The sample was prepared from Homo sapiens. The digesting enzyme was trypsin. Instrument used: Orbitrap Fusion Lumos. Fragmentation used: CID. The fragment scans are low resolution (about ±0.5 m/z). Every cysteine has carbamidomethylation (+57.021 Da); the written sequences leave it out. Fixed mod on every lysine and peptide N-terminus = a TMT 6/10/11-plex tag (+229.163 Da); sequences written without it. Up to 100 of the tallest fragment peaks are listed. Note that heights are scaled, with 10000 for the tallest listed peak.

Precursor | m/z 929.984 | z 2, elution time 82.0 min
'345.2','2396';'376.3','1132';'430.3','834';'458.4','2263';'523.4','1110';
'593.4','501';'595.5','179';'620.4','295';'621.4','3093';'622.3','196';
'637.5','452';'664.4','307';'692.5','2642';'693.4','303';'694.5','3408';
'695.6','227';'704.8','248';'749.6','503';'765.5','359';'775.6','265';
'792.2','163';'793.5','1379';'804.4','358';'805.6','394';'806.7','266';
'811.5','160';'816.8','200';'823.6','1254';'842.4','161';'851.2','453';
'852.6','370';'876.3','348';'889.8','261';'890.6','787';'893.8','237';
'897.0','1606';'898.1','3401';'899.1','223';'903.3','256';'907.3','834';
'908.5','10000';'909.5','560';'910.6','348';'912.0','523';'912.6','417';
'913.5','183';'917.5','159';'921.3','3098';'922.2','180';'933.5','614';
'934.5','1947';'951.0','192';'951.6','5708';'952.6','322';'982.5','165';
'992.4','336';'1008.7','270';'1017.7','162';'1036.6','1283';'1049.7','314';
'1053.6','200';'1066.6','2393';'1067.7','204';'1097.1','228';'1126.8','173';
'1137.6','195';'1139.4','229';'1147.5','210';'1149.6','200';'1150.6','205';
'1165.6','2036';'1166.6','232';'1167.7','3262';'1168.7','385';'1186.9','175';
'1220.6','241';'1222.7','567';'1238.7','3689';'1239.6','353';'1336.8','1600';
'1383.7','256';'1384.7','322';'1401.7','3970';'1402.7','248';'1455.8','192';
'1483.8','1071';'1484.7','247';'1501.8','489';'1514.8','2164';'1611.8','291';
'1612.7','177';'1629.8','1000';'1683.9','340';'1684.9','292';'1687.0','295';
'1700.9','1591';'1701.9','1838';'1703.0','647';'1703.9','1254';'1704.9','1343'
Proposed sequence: DIYATDQEGNFK
Estimated confidence: confident, 99%
Formula: C77[13C]8H129N17[15N]2O27
Calculated mass: 1857.9514 Da
Bonds covered: 11 of 11
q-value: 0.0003
Species: Homo sapiens
Marked peaks:
908.5	b6
951.6	y6
1401.7	y10
1238.7	y9
694.5	y4
1167.7	y8
921.3	precursor-H2O++
621.4	b3
692.5	b4
345.2	b1
1066.6	y7
458.4	b2
1514.8	y11
1165.6	b8
934.5	y6-NH3
1336.8	b10
793.5	b5
1036.6	b7
823.6	y5
376.3	y1
523.4	y2
1483.8	b11
430.3	a2
890.6	b6-H2O
933.5	y6-H2O
1222.7	b9
909.5	b6 isotope
593.4	a3
637.5	y3
805.6	y5-H2O
1168.7	y8 isotope
765.5	a5
1239.6	y9 isotope
1384.7	y10-NH3
952.6	y6 isotope
1049.7	y7-NH3
664.4	a4
693.4	b4 isotope
1008.7	a7
806.7	y5-H2O isotope
775.6	b5-H2O
1383.7	y10-H2O
1402.7	y10 isotope
1484.7	b11 isotope
1220.6	y9-H2O
1166.6	b8 isotope
695.6	y4 isotope
1150.6	y8-NH3
1067.7	y7 isotope
1149.6	y8-H2O
622.3	b3 isotope